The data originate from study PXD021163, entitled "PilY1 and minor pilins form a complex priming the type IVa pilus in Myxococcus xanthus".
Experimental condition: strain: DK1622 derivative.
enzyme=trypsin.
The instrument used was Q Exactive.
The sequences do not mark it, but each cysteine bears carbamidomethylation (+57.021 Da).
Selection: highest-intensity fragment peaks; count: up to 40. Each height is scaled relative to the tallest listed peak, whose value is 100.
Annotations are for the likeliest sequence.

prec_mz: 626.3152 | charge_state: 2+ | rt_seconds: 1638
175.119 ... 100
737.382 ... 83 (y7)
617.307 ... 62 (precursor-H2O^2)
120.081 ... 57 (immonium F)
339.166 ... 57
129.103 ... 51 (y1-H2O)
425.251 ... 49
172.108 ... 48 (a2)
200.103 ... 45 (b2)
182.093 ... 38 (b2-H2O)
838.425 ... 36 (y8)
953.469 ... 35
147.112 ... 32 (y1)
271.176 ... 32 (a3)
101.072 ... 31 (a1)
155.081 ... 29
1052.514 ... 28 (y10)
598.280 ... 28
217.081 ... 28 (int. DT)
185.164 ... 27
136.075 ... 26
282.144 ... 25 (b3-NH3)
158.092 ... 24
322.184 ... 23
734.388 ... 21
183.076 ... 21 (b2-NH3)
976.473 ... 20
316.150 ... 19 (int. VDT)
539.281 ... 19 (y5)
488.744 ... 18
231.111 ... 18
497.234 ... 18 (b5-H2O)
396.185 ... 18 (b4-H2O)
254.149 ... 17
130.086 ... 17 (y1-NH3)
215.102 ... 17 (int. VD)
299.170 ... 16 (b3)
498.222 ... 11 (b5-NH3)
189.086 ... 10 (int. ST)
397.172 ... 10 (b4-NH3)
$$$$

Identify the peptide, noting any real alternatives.
QAVDTPTGSTFK, near certain, 99%

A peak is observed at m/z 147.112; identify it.
The peak at m/z 147.112 is the ion y1, which here means the last residue (K), charge 1+.

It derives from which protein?
HAMP domain protein (MXAN_1398, Q1DCG8), residues 210 to 221.

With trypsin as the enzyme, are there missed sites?
Zero missed sites.